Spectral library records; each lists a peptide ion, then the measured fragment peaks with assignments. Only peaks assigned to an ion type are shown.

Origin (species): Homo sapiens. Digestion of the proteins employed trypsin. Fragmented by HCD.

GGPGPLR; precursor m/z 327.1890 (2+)
70.066 48.39% imm P, 86.097 7.42% imm L/I,
87.056 7.35% a2, 112.087 1.45% imm R-17,
115.050 9.56% b2, 127.087 5.29% int(GP-28),
155.081 10.44% int(GP), 175.119 16.85% y1,
212.103 2.64% b3, 241.129 1.56% a4,
269.124 2.99% b4, 270.169 100.00% y5^2,
288.203 1.54% y2, 298.679 4.16% y6^2,
318.185 1.74% precursor-18^2, 385.256 21.00% y3,
442.277 37.18% y4, 539.330 11.69% y5
ID confidence: firm

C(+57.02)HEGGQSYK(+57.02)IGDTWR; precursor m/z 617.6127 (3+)
133.043 8.93% a1, 136.076 56.35% imm Y,
159.092 9.60% imm W, 175.119 27.11% y1,
270.102 9.77% a2, 298.096 58.03% b2,
427.139 19.64% b3, 462.246 38.98% y3,
466.750 7.74% y7^2, 548.282 7.60% y8^2,
564.269 16.78% y14^3, 577.273 7.56% y4,
611.609 22.60% precursor-18^3, 611.941 41.89% precursor-17^3,
634.294 100.00% y5, 669.238 12.24% b6,
712.848 26.17% y12^2, 747.377 85.41% y6,
756.267 15.99% b7, 768.369 13.73% y13-18^2,
777.370 34.22% y13^2, 901.326 14.32% b8-18,
919.337 14.47% b8, 932.495 29.24% y7,
1095.557 8.04% y8
ID confidence: good

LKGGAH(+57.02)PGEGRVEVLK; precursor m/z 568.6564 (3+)
129.103 87.35% y1-18, 130.086 4.57% y1-17,
147.113 8.28% y1, 186.124 1.12% int(KG),
225.161 2.12% b2-17, 242.187 9.14% b2,
260.198 1.58% y2, 311.177 8.14% b6^2,
380.169 11.13% int(GGAH(+57.02)), 400.752 1.40% y7^2,
488.266 1.95% y14^3, 530.963 22.41% y15^3,
542.311 1.88% y10^2, 562.648 1.67% precursor-18^3,
562.983 3.85% precursor-17^3, 621.347 1.41% b6,
639.350 4.19% y11^2, 703.380 6.38% y13^2,
722.891 8.64% b14^2, 723.393 10.61% b14^2 isotope,
731.891 100.00% y14^2, 779.428 5.64% b15^2,
795.936 8.64% y15^2, 1083.621 20.15% y10
ID confidence: good

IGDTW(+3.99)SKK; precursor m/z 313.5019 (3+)
74.061 11.44% y1^2, 84.081 7.74% imm K-17,
86.097 100.00% imm L/I, 88.040 1.60% imm D,
129.102 11.31% y1-18, 130.086 3.97% y1-17,
145.061 6.24% int(GD-28), 147.113 7.37% y1,
171.113 2.27% b2, 173.056 7.68% int(GD),
189.088 2.38% int(DT-28), 216.135 4.53% int(SK),
217.083 1.81% int(DT), 275.208 2.62% y2,
278.114 1.25% int(W(+3.99)S), 286.140 1.48% b3,
292.129 1.75% int(TW(+3.99)), 318.179 3.52% y5-18^2,
327.184 10.23% y5^2, 362.240 12.98% y3,
375.692 3.51% y6-18^2, 384.698 5.46% y6^2,
404.203 9.89% y7-18^2, 413.208 23.96% y7^2,
534.302 1.31% y4-18, 535.289 3.56% y4-17,
552.314 6.18% y4, 635.350 1.59% y5-18,
653.361 9.55% y5
ID confidence: good